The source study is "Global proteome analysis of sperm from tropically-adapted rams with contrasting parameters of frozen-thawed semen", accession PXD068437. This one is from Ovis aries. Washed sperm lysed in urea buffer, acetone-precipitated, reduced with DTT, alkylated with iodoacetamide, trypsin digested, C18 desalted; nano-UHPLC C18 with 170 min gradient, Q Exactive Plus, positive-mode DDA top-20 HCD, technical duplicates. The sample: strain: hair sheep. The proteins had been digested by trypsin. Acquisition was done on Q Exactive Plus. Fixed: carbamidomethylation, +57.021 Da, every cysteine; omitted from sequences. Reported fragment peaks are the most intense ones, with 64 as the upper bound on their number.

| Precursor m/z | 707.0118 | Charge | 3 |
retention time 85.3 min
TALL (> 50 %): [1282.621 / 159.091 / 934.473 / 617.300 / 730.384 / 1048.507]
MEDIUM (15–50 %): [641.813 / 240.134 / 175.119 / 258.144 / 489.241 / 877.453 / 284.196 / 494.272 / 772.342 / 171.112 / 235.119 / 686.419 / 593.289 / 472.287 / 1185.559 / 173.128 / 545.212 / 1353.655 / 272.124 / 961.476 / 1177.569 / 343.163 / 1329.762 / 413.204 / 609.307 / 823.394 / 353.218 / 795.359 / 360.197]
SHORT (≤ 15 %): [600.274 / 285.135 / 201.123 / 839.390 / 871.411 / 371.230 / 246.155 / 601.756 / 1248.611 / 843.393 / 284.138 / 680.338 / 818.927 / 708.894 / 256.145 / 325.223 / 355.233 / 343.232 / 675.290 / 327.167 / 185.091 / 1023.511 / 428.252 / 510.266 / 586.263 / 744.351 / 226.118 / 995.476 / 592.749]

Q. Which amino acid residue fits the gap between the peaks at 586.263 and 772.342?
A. Observed difference: 186.079. Matching residue: tryptophan (W). Residue mass: 186.079.

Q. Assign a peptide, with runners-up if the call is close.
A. VPQTCWVAGWGFLQENAR (0.99)

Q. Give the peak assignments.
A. 159.091 (immonium W); 175.119 (y1); 246.155 (y2); 327.167 (int PQT); 360.197 (y3); 489.241 (y4); 586.263 (b5); 600.274 (y5-NH3); 617.300 (y5); 730.384 (y6); 744.351 (a6); 772.342 (b6); 871.411 (b7); 877.453 (y7); 934.473 (y8); 1177.569 (y10); 1185.559 (b10); 1248.611 (y11)
Probably co-isolated: IGSLLGLLAPHSCDTLPSIR, 3+, precursor 707.39. Ions: 171.112 (b2); 258.144 (b3); 371.230 (b4); 472.287 (y4); 686.419 (y6); 961.476 (y8); 1048.507 (y9); 1282.621 (y11); 1353.655 (y12)